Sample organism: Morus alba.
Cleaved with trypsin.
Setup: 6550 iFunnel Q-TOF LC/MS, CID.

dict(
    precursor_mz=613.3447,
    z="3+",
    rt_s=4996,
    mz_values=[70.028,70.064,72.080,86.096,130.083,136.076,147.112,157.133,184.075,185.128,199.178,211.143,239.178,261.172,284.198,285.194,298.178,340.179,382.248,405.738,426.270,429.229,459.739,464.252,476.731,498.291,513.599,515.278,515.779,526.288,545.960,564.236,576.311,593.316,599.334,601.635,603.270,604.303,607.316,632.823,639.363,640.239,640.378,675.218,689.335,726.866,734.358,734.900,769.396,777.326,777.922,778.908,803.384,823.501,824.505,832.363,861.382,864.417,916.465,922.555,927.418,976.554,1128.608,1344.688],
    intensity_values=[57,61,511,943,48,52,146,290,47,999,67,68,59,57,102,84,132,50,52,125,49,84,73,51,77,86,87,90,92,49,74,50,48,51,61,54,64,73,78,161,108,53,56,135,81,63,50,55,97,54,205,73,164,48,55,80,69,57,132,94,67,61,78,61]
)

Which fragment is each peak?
{"147.112": "y1+ +K", "689.335": "y6+", "803.384": "y7+ +N", "916.465": "y8+ +I", "515.278": "y9++ +L", "1128.608": "y10+ +V", "1344.688": "y12+ +SE", "777.922": "y14++ +PL", "185.128": "b2+ +AL", "284.198": "b3+ +V", "922.555": "b9+", "130.083": "y1-NH3+", "769.396": "y14-NH3++", "157.133": "a2+", "211.143": "int(PL)", "429.229": "int(LSEV)", "639.363": "int(PLSEVL)", "70.064": "imm P", "72.080": "imm V", "86.096": "imm L/I", "515.779": "y9++ isotope"}

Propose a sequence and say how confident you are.
- ALVPLSEVLINNGELEK [99%]

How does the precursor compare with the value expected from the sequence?
The expected m/z is 613.3472, making the error -4.0 ppm.

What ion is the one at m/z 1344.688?
That's y12+ at m/z 1344.688, in other words the last 12 residues (SEVLINNGELEK), charge 1+.

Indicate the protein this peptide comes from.
C2 domain-containing protein (L484_009515, W9RCA0, Morus notabilis), residues 145 to 161.